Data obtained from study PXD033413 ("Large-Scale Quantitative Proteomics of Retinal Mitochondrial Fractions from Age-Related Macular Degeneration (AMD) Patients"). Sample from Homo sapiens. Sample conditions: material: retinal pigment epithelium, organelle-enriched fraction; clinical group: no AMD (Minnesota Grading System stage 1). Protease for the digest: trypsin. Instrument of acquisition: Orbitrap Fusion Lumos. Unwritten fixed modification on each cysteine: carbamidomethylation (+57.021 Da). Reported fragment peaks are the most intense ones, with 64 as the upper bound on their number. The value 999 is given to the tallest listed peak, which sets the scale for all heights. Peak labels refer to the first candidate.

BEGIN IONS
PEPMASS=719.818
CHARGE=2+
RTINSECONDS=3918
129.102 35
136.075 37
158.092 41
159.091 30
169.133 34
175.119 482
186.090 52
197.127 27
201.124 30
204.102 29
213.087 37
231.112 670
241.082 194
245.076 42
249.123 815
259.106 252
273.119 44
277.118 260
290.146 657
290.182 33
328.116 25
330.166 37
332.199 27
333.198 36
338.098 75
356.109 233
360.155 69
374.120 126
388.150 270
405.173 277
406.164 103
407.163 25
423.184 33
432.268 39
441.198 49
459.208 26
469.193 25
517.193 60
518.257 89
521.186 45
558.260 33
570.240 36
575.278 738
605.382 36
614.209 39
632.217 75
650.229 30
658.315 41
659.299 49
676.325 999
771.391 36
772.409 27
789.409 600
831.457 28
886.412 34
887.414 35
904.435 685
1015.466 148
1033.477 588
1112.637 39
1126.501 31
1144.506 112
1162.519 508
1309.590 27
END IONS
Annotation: y1 +R 175.119 | y2 +D 290.146 | y3 +D 405.173 | y4 +I 518.257 | y5 +G 575.278 | y6 +T 676.325 | y7 +L 789.409 | y8 +D 904.435 | y9 +E 1033.477 | y10 +E 1162.519 | y11 +F 1309.590 | b2 +EF 277.118 | b3 +E 406.164 | b5 +ED 650.229 | y1-NH3 158.092 | y2-NH3 273.119 | y6-H2O 658.315 | y6-NH3 659.299 | y8-NH3 887.414 | y9-H2O 1015.466 | y10-H2O 1144.506 | b2-H2O 259.106 | b3-H2O 388.150 | b4-H2O 517.193 | b5-H2O 632.217 | a2 249.123 | int(ED) 245.076 | int(DLT) 330.166 | int(EED-H2O) 356.109 | int(EED) 374.120 | int(EDLT) 459.208 | int(FEED) 521.186
Assignment: EFEEDLTGIDDR - confident
Formula: C60H91N15O26 | Explained intensity: 81% | Bonds covered: 11 of 11 | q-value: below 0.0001 | From protein: Retinol-binding protein 1 (RBP1, P09455) | Residues: 70-81 | Residues the ladder does not order: none